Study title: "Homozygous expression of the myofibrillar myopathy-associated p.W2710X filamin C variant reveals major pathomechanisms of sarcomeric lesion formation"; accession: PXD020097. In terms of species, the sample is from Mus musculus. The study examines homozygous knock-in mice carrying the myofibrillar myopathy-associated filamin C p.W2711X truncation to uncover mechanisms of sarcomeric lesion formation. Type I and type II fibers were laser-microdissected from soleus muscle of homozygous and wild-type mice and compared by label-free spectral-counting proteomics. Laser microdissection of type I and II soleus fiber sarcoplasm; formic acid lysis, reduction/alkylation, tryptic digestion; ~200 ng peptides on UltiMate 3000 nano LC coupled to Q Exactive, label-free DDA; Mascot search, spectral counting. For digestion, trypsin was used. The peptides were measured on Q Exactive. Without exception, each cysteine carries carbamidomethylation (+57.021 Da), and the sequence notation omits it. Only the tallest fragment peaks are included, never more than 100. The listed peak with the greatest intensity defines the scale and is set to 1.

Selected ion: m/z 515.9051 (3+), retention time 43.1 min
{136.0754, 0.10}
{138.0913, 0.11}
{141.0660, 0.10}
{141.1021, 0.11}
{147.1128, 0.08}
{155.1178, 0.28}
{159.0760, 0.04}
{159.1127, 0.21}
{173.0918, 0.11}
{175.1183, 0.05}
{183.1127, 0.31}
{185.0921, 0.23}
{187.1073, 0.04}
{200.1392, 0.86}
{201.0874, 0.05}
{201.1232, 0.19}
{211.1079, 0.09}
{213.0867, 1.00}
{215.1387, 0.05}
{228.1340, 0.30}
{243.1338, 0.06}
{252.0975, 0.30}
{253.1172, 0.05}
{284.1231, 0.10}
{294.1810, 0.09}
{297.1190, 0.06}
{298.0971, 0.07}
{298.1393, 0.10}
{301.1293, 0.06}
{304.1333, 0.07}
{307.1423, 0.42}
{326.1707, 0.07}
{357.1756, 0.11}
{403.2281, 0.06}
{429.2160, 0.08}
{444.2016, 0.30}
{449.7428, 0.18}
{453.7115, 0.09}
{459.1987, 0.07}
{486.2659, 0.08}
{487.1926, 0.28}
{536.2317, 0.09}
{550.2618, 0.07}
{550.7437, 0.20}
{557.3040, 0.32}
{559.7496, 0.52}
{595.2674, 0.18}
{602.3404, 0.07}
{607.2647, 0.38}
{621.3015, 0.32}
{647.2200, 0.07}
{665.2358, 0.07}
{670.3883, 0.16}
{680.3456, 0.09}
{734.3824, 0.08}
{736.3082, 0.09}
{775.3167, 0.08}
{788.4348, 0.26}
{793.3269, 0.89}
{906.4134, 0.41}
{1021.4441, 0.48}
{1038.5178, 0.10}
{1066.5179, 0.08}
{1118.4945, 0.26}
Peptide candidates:
- NLEAPDIGEYHCK (prob. 0.99)
Mods: only the fixed ones; Formula: C66H100N18O23S; Theoretical neutral mass: 1544.6929 Da; Backbone bonds with an ion: 11 of 12; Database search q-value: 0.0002; Protein: Titin (Ttn, A2ASS6); Precursor neutral mass: 1544.693 Da
Identified fragments: imm(Y) (136.0754) | y1+ (147.1128) | internal-EA-CO (173.0918) | internal-PD-CO (185.0921) | a2+ (200.1392) | internal-EA (201.0874) | b2-NH3+ (211.1079) | internal-PD (213.0867) | internal-LE-CO (215.1387) | b2+ (228.1340) | internal-LE (243.1338) | internal-APD (284.1231) | internal-HC (298.0971) | internal-EAP (298.1393) | internal-YH (301.1293) | y4++ (304.1333) | y2+ (307.1423) | internal-PDI (326.1707) | b3+ (357.1756) | y3+ (444.2016) | y7++ (453.7115) | internal-GEYH (487.1926) | y9-H2O++ (550.7437) | y9++ (559.7496) | y10++ (595.2674) | y4+ (607.2647) | y5+ (736.3082) | y6-H2O+ (775.3167) | y6+ (793.3269) | y7+ (906.4134) | y8+ (1021.4441) | y9+ (1118.4945)